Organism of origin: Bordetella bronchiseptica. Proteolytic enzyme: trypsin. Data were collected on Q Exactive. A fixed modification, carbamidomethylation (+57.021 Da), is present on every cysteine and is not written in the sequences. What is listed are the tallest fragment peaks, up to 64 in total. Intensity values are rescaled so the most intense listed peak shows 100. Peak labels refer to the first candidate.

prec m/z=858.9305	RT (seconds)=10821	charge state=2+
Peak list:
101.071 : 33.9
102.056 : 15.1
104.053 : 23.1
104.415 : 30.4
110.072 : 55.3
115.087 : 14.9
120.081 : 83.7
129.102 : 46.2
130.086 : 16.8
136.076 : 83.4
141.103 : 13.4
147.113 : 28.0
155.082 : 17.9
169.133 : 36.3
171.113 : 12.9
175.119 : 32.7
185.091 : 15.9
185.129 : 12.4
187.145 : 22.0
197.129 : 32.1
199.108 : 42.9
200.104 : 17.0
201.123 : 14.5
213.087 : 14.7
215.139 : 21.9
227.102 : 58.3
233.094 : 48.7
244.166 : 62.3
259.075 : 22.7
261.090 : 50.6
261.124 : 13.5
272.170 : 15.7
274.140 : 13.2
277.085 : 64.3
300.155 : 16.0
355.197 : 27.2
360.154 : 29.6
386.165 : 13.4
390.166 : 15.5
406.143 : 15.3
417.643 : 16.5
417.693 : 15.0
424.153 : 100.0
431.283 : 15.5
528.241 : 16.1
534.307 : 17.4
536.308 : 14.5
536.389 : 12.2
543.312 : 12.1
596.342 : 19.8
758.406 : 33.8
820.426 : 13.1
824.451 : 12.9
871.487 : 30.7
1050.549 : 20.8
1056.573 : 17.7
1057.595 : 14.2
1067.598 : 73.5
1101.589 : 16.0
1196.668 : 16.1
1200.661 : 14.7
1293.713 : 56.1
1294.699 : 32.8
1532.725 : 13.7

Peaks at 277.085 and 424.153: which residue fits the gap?
It works out to 147.068, which fits phenylalanine (F) (residue mass 147.068).

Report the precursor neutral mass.
Taking the proton mass 1.00728 off the m/z and then multiplying by 2 gives 1715.846 Da.

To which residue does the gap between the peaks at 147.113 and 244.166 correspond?
The match is proline (P): gap 97.053, residue mass 97.053.

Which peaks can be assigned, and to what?
424.15	b3
120.08	F immonium
1067.60	y10
277.09	b2
244.17	y2
1293.71	y12
129.10	y1-H2O
101.07	Q immonium
758.41	y7
871.49	y8
360.15	b3-CH4SO
147.11	y1
355.20	y3-H2O
104.05	M immonium
259.08	b2-H2O
596.34	internal PVISQA
534.31	y10 2+
130.09	y1-NH3
1196.67	y11
300.16	internal AVE
406.14	b3-H2O
102.06	E immonium
213.09	b2-CH4SO
536.31	internal PEPVI
543.31	y5

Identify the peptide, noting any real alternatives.
* M(ox)EFPEPVISQAVEPK: 0.99

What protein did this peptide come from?
Elongation factor G 1 (fusA1, Q7WRC7), residues 407 to 421.

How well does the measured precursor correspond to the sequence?
+1.4 ppm, based on a calculated m/z of 858.9293.

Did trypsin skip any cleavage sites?
There are none.

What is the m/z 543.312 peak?
m/z 543.312 corresponds to y5, i.e. the last 5 residues (AVEPK), charge 1+.